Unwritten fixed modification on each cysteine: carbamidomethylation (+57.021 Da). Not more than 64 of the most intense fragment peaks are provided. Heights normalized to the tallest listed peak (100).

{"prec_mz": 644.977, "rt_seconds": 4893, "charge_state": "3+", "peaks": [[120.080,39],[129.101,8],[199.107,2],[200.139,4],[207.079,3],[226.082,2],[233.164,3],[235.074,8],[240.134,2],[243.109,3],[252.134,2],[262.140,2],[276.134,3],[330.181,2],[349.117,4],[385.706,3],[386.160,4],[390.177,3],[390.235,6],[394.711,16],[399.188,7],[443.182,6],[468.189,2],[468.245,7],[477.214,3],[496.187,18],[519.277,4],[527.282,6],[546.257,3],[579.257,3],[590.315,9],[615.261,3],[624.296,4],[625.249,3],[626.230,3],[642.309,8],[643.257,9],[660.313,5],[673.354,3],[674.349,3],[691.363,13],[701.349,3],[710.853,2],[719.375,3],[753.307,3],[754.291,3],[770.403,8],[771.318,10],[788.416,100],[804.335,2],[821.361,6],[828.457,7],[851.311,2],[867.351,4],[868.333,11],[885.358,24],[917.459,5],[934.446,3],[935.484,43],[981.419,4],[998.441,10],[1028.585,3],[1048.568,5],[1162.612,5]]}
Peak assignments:
- 262.140: y2 +DK
- 390.235: y3 +K
- 519.277: y4 +E
- 590.315: y5 +A
- 691.363: y6 +T
- 788.416: y7 +P
- 394.711: y7(2+)
- 935.484: y8 +F
- 468.245: y8(2+)
- 1048.568: y9 +I
- 1162.612: y10 +N
- 719.375: y12(2+) +FQ
- 235.074: b2 +M[Oxidation]S
- 349.117: b3 +N
- 496.187: b4 +F
- 643.257: b5 +F
- 771.318: b6 +Q
- 885.358: b7 +N
- 998.441: b8 +I
- 129.101: y1-18
- 673.354: y6-18
- 770.403: y7-18
- 385.706: y7-18(2+)
- 710.853: y12-17(2+)
- 579.257: b5-64
- 625.249: b5-18
- 626.230: b5-17
- 753.307: b6-18
- 754.291: b6-17
- 821.361: b7-64
- 867.351: b7-18
- 868.333: b7-17
- 934.446: b8-64
- 981.419: b8-17
- 207.079: a2
- 468.189: a4
- 615.261: a5
- 199.107: PT internal
- 243.109: QN internal
- 276.134: FQ internal
- 390.177: FQN internal
- 399.188: PTAE internal
- 527.282: PTAEK internal
- 642.309: PTAEKD internal
- 120.080: immonium F
Proposed peptides: {"M[Oxidation]SNFFQNIFPTAEKDK": 0.99}
Mods: oxidation on M1
Intensity explained: 87%
Bonds covered: 13 of 15
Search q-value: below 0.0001
Precursor neutral mass: 1931.909 Da
Order taken from the database: M1-S2, D15-K16

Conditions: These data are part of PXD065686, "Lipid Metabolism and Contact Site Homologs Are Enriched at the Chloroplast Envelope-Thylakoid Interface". The biological material was derived from Lathyrus oleraceus. Conditions of this sample: material: chloroplast membrane fraction; extract: sucrose gradient membrane fraction, in-gel tryptic digest. Protein cleavage by trypsin. Measurements were performed with Orbitrap Eclipse as the instrument.